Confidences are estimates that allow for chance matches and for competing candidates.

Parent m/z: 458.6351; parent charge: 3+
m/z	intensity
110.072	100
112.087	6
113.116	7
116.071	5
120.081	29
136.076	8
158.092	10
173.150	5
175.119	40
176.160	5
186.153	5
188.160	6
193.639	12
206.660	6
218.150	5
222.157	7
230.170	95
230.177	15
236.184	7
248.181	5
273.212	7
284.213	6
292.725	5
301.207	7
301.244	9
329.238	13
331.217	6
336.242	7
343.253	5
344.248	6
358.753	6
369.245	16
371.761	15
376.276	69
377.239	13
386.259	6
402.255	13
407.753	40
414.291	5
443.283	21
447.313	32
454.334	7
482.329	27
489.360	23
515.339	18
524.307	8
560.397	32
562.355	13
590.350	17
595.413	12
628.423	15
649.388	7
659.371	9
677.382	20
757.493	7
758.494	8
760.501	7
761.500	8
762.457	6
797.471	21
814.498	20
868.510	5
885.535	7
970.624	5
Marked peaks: 112.087 = R-NH3 immonium | 193.639 = b1^2+ | 230.170 = whole tag | 376.276 = y1 | 407.753 = b5^2+ | 482.329 = b2-NH3 | 489.360 = y2 | 560.397 = y3 | 595.413 = b3-NH3 | 762.457 = y5 | 797.471 = b5-NH3 | 814.498 = b5 | 868.510 = b6-NH3 | 885.535 = b6
Sequence: (+229.16)-RLISDALK(+229.16)
Probability: 99%
Elemental formula: C56[13C]8H114N14[15N]2O16
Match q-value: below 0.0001
Species: Homo sapiens
Order not fixed by the main ion series: S4-D5

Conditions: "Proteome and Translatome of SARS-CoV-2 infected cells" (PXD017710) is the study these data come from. Taxonomy: Homo sapiens. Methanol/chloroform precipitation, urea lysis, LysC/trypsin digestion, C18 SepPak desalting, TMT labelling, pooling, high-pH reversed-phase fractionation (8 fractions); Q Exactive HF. Sample details: run type: fraction series; material: cells; fraction: 7. The proteins underwent trypsin digestion. The instrument was Q Exactive HF, and the fragmentation method was HCD.